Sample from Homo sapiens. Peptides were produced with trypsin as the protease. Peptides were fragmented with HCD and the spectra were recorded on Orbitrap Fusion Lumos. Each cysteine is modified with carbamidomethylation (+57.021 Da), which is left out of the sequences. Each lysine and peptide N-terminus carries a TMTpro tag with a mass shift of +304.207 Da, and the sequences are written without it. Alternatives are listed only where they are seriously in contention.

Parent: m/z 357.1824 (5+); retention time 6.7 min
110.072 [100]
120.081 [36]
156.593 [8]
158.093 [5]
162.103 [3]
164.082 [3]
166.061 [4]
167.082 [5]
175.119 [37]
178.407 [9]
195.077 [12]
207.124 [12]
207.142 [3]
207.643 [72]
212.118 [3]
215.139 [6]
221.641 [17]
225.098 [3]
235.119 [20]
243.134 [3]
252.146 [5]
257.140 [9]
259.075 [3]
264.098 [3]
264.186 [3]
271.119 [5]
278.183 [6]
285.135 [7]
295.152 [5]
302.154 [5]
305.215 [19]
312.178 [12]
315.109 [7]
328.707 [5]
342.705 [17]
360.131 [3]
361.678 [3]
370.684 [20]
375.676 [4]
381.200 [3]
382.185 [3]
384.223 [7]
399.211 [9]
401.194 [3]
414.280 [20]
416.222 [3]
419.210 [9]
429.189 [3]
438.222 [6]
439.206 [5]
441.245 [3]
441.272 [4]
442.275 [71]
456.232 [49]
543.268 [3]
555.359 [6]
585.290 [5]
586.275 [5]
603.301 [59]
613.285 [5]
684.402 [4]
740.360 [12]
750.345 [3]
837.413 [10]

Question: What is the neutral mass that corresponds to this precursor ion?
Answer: It comes to 1780.876 Da, via (m/z − 1.00728) × 5.

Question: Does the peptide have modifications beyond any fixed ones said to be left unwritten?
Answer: Reportable modification: yes; oxidation on M4.

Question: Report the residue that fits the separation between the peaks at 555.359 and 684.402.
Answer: The distance between the peaks is 129.043, which fits the residue mass of glutamate (E), 129.043.

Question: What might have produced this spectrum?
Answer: {"HLEM[Oxidation]NPHFGSHR": "very strong, 99%"}

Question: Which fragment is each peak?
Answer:
y1	175.119
y2	312.178
y2++	156.593
y3	399.211
y4	456.232
y5	603.301
y5++	302.154
y6	740.360
y6++	370.684
y7	837.413
y7++	419.210
b1	442.275
b1++	221.641
b2	555.359
b2++	278.183
b3	684.402
b3++	342.705
b4++	416.222
y1-NH3	158.093
y2-NH3	295.152
y3-H2O	381.200
y3-NH3	382.185
y4-H2O	438.222
y4-NH3	439.206
y5-H2O	585.290
y5-NH3	586.275
y6-H2O++	361.678
a1	414.280
PH-CO internal	207.124
LE-CO internal	215.139
SH internal	225.098
PH internal	235.119
LE internal	243.134
HF-CO internal	257.140
HF internal	285.135
HFGS internal	429.189
Imm-H	110.072
Imm-F	120.081
whole tag	305.215

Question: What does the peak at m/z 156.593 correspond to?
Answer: Ion: y2++. m/z: 156.593. Corresponds to the last 2 residues (HR), charge 2+.

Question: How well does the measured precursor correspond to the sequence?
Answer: Theoretical m/z 357.1823; mass error +0.2 ppm.

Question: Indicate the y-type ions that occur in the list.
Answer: y1, y2, y3, y4, y5, y6 and y7.